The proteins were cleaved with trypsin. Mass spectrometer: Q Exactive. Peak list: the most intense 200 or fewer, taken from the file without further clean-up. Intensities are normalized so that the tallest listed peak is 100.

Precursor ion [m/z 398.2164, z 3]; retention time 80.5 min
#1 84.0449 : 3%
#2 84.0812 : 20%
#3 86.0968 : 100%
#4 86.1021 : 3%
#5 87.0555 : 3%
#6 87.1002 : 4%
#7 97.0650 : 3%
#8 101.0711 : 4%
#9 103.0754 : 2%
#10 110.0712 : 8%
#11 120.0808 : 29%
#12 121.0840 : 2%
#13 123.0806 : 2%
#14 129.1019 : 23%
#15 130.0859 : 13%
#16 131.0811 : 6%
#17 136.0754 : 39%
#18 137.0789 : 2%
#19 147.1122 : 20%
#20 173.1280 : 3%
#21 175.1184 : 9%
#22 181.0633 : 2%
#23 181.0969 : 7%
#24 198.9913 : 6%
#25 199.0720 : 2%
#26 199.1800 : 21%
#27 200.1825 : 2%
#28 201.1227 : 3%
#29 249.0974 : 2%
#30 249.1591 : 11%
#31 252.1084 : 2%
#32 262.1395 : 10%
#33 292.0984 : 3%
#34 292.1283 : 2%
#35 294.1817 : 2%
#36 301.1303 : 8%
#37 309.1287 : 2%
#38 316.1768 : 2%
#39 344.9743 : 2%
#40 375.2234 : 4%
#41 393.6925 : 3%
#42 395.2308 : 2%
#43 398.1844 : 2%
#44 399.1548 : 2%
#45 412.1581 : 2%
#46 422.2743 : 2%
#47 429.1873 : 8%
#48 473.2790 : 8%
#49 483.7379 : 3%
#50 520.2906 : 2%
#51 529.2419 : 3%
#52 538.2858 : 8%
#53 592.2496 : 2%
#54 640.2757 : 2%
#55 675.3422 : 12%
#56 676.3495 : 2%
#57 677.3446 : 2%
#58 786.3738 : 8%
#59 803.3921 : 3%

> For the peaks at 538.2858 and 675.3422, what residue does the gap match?
Subtraction gives 137.0564, which matches the residue mass of histidine (H) (137.0589).

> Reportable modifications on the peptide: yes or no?
None.

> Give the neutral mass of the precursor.
1191.627 Da, the result of (m/z minus 1.00728) times 3.

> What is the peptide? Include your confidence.
LLYQHYLDK
Confidence: secure
Other contenders: -

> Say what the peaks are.
| m/z | ion |
|---|---|
| 84.0449 | immonium Q-NH3 |
| 84.0812 | immonium K-NH3 |
| 86.0968 | immonium L/I |
| 87.1002 | immonium L/I M+1 |
| 101.0711 | immonium Q |
| 110.0712 | immonium H |
| 129.1019 | y1-H2O |
| 130.0859 | y1-NH3 |
| 136.0754 | immonium Y |
| 137.0789 | immonium Y M+1 |
| 147.1122 | y1 |
| 199.1800 | a2 |
| 200.1825 | a2 M+1 |
| 262.1395 | y2 |
| 292.1283 | internal-YQ |
| 301.1303 | internal-HY |
| 375.2234 | y3 |
| 393.6925 | y6-NH3^2 |
| 429.1873 | internal-YQH |
| 483.7379 | y7^2 |
| 529.2419 | internal-HYLD |
| 538.2858 | y4 |
| 592.2496 | internal-YQHY |
| 675.3422 | y5 |
| 676.3495 | y5 M+1 |
| 786.3738 | y6-NH3 |